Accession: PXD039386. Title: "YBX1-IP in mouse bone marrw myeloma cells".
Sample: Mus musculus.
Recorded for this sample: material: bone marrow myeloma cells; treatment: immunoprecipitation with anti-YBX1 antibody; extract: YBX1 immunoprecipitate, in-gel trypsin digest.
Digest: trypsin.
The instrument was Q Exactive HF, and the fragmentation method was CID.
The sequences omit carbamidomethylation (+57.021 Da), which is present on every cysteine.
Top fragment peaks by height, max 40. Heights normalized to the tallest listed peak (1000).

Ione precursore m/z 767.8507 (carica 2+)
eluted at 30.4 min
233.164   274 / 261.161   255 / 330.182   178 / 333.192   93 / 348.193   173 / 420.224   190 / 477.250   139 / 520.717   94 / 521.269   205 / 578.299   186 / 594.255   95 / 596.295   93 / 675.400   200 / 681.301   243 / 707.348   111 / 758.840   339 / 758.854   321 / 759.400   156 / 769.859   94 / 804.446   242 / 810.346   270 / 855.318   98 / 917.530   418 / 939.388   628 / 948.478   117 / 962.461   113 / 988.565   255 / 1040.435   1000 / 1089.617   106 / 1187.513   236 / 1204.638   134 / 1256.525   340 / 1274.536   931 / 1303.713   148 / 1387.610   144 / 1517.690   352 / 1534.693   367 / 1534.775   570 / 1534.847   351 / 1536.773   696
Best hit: FLSFTEECTSWK, probability 99%
Chemical formula: C70H99N15O22S
Cleavages seen: 10 of 11
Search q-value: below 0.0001
Source protein: von Willebrand factor A domain-containing protein 8 (Vwa8, Q8CC88)
Residues: 1093-1104
Neutral mass: 1533.687 Da
Residues whose order the peaks leave open: W11-K12
Ions assigned: 333.19 [y2], 420.22 [y3], 521.27 [y4], 681.30 [y5], 810.35 [y6], 939.39 [y7], 1040.44 [y8], 520.72 [y8++], 1187.51 [y9], 594.26 [y9++], 1274.54 [y10], 1387.61 [y11], 261.16 [b2], 348.19 [b3], 1256.53 [y10-H2O], 330.18 [b3-H2O], 477.25 [b4-H2O], 578.30 [b5-H2O], 707.35 [b6-H2O], 233.16 [a2], 758.84 [prec-H2O++], 1534.69 [prec]